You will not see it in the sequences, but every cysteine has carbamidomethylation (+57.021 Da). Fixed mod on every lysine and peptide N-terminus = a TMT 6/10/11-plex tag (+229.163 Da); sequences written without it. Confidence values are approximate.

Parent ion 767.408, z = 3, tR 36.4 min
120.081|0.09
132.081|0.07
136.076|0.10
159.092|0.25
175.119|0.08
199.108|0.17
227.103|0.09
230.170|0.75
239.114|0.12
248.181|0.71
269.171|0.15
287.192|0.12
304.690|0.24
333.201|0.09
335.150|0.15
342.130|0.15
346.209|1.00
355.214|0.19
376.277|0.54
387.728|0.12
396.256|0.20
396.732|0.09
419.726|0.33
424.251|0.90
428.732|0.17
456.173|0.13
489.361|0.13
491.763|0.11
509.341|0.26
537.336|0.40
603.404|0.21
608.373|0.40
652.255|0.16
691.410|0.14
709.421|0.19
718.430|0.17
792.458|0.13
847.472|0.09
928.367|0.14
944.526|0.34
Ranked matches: {"GHIATM(ox)LNSWPEDNIK": "99%"}
Intensity explained: 79%
Bonds covered: 12 of 15
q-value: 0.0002
Observed mass: 2299.202 Da
Fragment annotation:
120.081|0.09 "?"
132.081|0.07 "?"
136.076|0.10 "?"
159.092|0.25 "imm(W)"
175.119|0.08 "?"
199.108|0.17 "PE-CO internal"
227.103|0.09 "PE internal"
230.170|0.75 "whole tag"
239.114|0.12 "?"
248.181|0.71 "?"
269.171|0.15 "b3++"
287.192|0.12 "b1"
304.690|0.24 "b4++"
333.201|0.09 "?"
335.150|0.15 "?"
342.130|0.15 "PED internal"
346.209|1.00 "b5-H2O++"
355.214|0.19 "b5++"
376.277|0.54 "y1"
387.728|0.12 "?"
396.256|0.20 "a2"
396.732|0.09 "?"
419.726|0.33 "b6-H2O++"
424.251|0.90 "b2"
428.732|0.17 "b6++"
456.173|0.13 "PEDN internal"
489.361|0.13 "y2"
491.763|0.11 "?"
509.341|0.26 "a3"
537.336|0.40 "b3"
603.404|0.21 "y3"
608.373|0.40 "b4"
652.255|0.16 "?"
691.410|0.14 "b5-H2O"
709.421|0.19 "b5"
718.430|0.17 "y4"
792.458|0.13 "b6-CH4SO"
847.472|0.09 "y5"
928.367|0.14 "?"
944.526|0.34 "y6"

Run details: In terms of species, the sample is from Rattus norvegicus. Sample conditions: material: whole brain. The protein sample was treated with trypsin for digestion. Spectra were recorded on Orbitrap Fusion using HCD fragmentation.